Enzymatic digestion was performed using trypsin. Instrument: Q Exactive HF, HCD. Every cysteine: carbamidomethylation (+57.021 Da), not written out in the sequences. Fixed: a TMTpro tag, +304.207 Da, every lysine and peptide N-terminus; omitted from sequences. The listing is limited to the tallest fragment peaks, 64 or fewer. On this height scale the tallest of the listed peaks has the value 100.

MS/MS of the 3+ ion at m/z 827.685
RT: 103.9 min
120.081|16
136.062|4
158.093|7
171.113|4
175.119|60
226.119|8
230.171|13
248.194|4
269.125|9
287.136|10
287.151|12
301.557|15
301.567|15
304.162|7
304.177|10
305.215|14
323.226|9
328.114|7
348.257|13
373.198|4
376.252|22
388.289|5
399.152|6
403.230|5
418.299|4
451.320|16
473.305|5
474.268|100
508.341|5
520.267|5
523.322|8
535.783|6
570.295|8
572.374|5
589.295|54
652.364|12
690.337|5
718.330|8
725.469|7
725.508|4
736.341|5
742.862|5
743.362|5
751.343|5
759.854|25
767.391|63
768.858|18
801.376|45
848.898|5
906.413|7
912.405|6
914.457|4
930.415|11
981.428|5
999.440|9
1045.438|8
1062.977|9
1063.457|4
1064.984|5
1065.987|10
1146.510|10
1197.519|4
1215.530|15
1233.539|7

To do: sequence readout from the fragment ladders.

The 3+ precursor at m/z 827.685 corresponds to a neutral mass of 2480.033 Da.

y ions in order from the C-terminus, measured from water plus a proton (19.018):
y1 175.119: +156.101 = R
y2 304.162: +129.043 = E
y3 403.230: +99.068 = V
y4 474.268: +71.038 = A
y5 589.295: +115.027 = D
y7 801.376: +212.081 = maybe D + P; order not shown
y8 930.415: +129.039 = E
Step from the final y ion to the whole peptide (MH+): 1550.63 = a gap of unknown composition

b-ion ladder, read starting at the N-terminus, from a single proton (1.007):
b1 376.252: +375.245 = A with the terminal +304.21
b2 523.322: +147.070 = F
b3 652.364: +129.042 = E
b4 767.391: +115.027 = D
b5 914.457: +147.066 = F

Between the cleavages of b 914.457 and y 930.415, by the precursor mass: 637.18 = a gap of unknown composition

From these steps alone: AFEDF<gap 637.18>E<gap 212.081>DAVER.

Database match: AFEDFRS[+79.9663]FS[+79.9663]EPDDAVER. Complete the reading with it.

- RS[+79.9663]FS[+79.9663]: calculated 637.166, observed 637.18
- PD: calculated 212.080, observed 212.081
Calculated mass 2480.026 Da; observed 2480.033 Da.

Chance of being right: 99%
Assignments: 175.119 (y(1)), 304.162 (y(2)), 403.230 (y(3)), 474.268 (y(4)), 589.295 (y(5)), 801.376 (y(7)), 930.415 (y(8)), 376.252 (b(1)), 523.322 (b(2)), 652.364 (b(3)), 767.391 (b(4)), 914.457 (b(5)), 535.783 (b(6)++), 158.093 (y(1)-NH3), 287.136 (y(2)-NH3), 912.405 (y(8)-H2O), 999.440 (y(9)-H3PO4), 1146.510 (y(10)-H3PO4), 570.295 (b(7)-H3PO4++), 348.257 (a(1)), 171.113 (int(AV)), 304.177 (int(FR)), 328.114 (int(PDD)), 399.152 (int(PDDA)), 120.081 (immonium F), 305.215 (cleaved tag)